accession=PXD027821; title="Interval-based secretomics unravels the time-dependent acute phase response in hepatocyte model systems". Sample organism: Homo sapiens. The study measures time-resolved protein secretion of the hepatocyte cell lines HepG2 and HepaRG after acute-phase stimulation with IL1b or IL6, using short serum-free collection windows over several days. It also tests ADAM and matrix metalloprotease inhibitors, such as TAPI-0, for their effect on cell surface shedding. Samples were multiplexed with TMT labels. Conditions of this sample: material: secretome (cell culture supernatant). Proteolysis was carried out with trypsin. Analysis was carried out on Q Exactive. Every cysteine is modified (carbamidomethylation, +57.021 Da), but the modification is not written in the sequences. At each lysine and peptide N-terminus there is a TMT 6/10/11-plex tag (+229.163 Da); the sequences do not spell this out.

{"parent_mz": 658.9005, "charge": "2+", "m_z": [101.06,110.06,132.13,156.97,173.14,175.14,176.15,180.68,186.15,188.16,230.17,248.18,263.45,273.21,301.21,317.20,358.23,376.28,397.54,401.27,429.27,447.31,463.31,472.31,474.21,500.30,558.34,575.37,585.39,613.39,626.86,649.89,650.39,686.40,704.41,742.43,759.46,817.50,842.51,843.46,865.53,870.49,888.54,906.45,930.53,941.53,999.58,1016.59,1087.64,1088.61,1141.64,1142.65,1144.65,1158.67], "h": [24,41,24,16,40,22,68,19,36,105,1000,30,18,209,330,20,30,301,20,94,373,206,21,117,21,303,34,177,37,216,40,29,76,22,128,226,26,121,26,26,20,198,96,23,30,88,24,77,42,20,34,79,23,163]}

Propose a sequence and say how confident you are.
AQALEQAK (99%)

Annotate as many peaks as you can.
intact tag 230.17 | a1 273.21 | b1 301.21 | y1 376.28 | a2 401.27 | b2 429.27 | y2 447.31 | a3 472.31 | b3 500.30 | y3-17 558.34 | y3 575.37 | a4 585.39 | b4 613.39 | parent-18^2 649.89 | parent-17^2 650.39 | y4-18 686.40 | y4 704.41 | b5 742.43 | y5 817.50 | b6 870.49 | y6 888.54 | b7 941.53 | y7 1016.59

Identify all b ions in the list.
b1, b2, b3, b4, b5, b6 and b7.

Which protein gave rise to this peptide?
SPARC-related modular calcium-binding protein 1 (SMOC1, Q9H4F8), residues 100 to 107.

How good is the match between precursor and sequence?
From the calculated m/z, 658.9005, an error of -0.1 ppm follows.

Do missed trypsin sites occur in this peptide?
Missed sites: 0.